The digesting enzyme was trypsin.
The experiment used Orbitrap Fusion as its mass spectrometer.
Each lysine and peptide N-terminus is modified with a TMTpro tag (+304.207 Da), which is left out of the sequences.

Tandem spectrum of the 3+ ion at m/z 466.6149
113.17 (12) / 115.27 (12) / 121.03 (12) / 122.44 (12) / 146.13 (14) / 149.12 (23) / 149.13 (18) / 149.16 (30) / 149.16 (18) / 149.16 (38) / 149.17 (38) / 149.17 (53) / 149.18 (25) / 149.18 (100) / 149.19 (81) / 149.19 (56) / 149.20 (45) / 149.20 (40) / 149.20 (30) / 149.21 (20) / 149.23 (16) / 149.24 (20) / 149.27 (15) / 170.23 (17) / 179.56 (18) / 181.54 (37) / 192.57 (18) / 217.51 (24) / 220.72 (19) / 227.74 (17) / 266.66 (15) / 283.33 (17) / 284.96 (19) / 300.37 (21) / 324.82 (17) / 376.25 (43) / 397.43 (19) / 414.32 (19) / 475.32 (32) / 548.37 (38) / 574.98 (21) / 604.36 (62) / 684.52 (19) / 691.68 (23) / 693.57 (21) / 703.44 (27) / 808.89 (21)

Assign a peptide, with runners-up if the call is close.
AVEVM(+15.99)PK
How sure: very strong

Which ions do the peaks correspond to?
376.25 is b1, 475.32 is b2, 548.37 is y2, 604.36 is b3, 703.44 is b4